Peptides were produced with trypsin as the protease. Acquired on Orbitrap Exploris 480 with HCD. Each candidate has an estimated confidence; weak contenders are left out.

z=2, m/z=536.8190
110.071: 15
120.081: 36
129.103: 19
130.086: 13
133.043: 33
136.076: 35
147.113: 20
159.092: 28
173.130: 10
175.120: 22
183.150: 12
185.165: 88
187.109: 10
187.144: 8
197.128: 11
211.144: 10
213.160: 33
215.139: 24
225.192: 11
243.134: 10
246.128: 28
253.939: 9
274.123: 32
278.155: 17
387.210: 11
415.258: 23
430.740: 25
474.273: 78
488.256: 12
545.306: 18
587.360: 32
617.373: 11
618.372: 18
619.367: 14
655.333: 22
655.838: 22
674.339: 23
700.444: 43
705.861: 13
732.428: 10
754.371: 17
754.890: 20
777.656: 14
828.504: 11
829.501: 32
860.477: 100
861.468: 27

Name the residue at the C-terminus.
K, that is, lysine.

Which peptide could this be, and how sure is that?
VLC(cam)ILPVMK, 0.99

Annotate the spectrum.
129.103  y1-H2O
130.086  y1-NH3
133.043  C(cam) immonium
147.113  y1
185.165  a2
213.160  b2
278.155  y2
387.210  internal LC(cam)I
430.740  y7++
474.273  y4
587.360  y5
700.444  y6
860.477  y7

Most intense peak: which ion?
The peak at m/z 860.477 comes from y7, that is, the last 7 residues (CILPVMK), charge 1+.

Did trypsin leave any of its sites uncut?
Missed sites: 0.

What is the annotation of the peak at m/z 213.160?
The ion b2 gives the peak at m/z 213.160; it corresponds to the first 2 residues (VL), charge 1+.